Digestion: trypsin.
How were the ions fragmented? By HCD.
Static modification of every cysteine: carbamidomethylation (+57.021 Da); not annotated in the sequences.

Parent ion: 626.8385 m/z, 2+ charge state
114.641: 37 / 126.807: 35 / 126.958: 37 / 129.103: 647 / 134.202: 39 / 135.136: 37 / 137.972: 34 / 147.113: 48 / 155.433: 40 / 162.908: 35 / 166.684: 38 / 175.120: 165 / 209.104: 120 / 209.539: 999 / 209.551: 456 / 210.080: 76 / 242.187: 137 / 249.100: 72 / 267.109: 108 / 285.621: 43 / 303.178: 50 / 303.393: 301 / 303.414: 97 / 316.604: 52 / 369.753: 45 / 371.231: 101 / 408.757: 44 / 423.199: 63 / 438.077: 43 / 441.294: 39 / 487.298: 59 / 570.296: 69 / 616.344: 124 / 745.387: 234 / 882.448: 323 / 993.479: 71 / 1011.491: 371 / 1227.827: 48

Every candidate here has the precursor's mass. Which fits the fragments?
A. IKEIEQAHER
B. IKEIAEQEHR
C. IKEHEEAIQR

C. b and y ions that find a matching peak: 6 for A, 6 for B and 10 for C.

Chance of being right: 0.99
Fragment annotation:
  175.120 y1
  303.178 y2
  487.298 y4
  616.344 y5
  745.387 y6
  882.448 y7
  1011.491 y8
  570.296 y9++
  242.187 b2
  371.231 b3
  993.479 y8-H2O